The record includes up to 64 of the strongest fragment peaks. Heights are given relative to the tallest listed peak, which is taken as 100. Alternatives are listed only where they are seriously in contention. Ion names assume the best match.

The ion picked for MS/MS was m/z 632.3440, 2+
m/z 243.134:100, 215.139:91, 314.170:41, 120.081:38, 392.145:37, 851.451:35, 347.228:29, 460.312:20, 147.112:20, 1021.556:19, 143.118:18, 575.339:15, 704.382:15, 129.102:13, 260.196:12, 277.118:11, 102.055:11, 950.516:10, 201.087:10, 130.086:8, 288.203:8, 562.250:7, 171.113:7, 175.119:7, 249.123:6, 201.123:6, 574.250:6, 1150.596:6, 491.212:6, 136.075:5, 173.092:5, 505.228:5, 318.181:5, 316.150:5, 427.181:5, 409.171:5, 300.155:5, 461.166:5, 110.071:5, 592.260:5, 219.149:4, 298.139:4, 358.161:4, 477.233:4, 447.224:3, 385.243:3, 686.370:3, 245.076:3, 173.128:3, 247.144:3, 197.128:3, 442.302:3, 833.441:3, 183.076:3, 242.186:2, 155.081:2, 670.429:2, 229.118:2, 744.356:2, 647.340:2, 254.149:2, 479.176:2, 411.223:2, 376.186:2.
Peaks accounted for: y1 +K = 147.112, y2 +L = 260.196, y3 +S = 347.228, y4 +L = 460.312, y5 +D = 575.339, y6 +E = 704.382, y7 +F = 851.451, y8 +V = 950.516, y9 +A = 1021.556, y10 +E = 1150.596, b2 +IE = 243.134, b3 +A = 314.170, y1-H2O = 129.102, y1-NH3 = 130.086, y2-H2O = 242.186, y4-H2O = 442.302, y6-H2O = 686.370, y7-H2O = 833.441, a2 = 215.139, int(AV-CO) = 143.118, int(AV) = 171.113, int(EA-CO) = 173.092, int(LS-CO) = 173.128, int(EA-H2O) = 183.076, int(EA) = 201.087, int(LS) = 201.123, int(VF-CO) = 219.149, int(DL) = 229.118, int(ED) = 245.076, int(VF) = 247.144, int(FE-CO) = 249.123, int(FE) = 277.118, int(DLS-H2O) = 298.139, int(EAV) = 300.155, int(DLS) = 316.150, int(AVF) = 318.181, int(EDL) = 358.161, int(VFE) = 376.186, int(FED) = 392.145, int(EAVF) = 447.224, int(VFED) = 491.212, int(FEDL) = 505.228, imm. E = 102.055, imm. F = 120.081
Peptide: IEAVFEDLSLK (firm, 99%)
PTMs: none | Molecular formula: C58H94N12O19 | Protein match: Trifunctional enzyme subunit alpha, mitochondrial (HADHA, P40939) | Position in protein: 445-455 | Protein's organism: Homo sapiens

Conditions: Taxonomy: Homo sapiens. Recorded for this sample: clinical group: histologically normal; time: adult; material: monocytes; extract: basic reversed-phase peptide fractionation; method: basic reversed-phase fractionation, LTQ Orbitrap Velos; fraction: 11. Fragmentation used: HCD.